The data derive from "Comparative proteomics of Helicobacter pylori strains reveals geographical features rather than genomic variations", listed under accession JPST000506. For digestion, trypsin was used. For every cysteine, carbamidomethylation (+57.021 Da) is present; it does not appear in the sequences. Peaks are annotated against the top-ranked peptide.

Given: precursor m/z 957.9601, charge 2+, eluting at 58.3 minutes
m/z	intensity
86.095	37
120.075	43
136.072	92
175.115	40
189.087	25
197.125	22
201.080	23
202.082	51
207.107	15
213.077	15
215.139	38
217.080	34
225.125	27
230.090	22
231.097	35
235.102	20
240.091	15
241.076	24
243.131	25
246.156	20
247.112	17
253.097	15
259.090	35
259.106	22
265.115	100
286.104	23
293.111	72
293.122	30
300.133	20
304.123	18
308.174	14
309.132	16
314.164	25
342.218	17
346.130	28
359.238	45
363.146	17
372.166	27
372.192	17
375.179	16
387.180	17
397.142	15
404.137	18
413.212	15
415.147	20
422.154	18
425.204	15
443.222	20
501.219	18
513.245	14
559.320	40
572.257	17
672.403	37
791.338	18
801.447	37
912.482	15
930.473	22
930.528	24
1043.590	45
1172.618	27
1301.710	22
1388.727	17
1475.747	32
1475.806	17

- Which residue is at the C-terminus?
  Arginine, i.e. R.

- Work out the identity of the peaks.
  y1 +R 175.115
y2 +A 246.156
y3 +I 359.238
y5 +AE 559.320
y6 +I 672.403
y7 +E 801.447
y8 +E 930.473
y9 +L 1043.590
y10 +E 1172.618
y11 +E 1301.710
y12 +S 1388.727
y13 +S 1475.747
b2 +YE 293.111
y3-NH3 342.218
y8-H2O 912.482
b3-H2O 422.154
a1 136.072
a2 265.115
int(SE-CO) 189.087
int(EL-CO) 215.139
int(SE) 217.080
int(EL-H2O) 225.125
int(EE-CO) 231.097
int(EL) 243.131
int(EE) 259.090
int(SEE) 346.130
int(EELE) 501.219
imm(L/I) 86.095

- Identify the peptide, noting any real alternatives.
  YEFSSEELEEIAEIAR - 99%

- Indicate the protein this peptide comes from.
  Oxygen-insensitive NADPH nitroreductase (rdxA, V5SJH5, Helicobacter pylori), residues 26 to 41; it is shared, with other genes numbering 7.

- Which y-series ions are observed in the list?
  y1, y2, y3, y5, y6, y7, y8, y9, y10, y11, y12 and y13.

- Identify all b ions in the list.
  b2.